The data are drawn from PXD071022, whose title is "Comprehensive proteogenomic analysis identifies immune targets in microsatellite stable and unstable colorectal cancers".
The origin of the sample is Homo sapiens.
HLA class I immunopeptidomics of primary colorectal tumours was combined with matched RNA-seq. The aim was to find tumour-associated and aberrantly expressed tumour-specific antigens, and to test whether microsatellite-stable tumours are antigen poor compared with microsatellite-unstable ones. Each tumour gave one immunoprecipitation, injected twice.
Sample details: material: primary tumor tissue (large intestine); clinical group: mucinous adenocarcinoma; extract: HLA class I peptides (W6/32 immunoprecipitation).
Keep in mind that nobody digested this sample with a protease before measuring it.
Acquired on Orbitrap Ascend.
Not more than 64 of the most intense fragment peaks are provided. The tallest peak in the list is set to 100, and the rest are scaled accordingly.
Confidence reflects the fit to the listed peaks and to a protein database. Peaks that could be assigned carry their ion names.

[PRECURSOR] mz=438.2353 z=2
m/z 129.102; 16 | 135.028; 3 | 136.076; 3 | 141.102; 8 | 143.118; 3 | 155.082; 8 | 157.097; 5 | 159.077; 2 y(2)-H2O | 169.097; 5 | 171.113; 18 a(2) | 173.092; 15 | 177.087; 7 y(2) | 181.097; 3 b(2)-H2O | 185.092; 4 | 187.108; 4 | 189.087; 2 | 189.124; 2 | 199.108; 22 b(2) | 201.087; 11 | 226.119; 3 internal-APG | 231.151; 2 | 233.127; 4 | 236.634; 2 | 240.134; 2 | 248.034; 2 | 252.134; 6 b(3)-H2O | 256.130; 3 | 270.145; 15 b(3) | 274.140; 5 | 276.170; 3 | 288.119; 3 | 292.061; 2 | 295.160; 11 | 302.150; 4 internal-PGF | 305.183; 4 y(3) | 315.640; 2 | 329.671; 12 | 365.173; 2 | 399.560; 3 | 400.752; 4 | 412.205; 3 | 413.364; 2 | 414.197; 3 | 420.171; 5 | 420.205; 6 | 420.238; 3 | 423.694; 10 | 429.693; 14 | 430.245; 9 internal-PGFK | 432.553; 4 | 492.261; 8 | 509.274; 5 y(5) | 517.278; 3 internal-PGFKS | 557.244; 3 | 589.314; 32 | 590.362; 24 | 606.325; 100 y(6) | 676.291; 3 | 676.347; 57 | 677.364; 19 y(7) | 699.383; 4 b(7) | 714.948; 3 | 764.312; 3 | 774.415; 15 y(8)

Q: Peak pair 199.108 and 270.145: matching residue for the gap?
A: Here the gap is 71.037, a match for alanine (A) with its residue mass of 71.037.

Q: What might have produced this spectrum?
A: TPAPGFKSA
Probability: 99%

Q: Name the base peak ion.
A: It is y(6) at m/z 606.325: the last 6 residues (PGFKSA), charge 1+.

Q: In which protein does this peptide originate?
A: Histone-lysine N-methyltransferase SETD1B (SETD1B, Q9UPS6), residues 388 to 396.

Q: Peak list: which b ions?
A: b2, b3 and b7.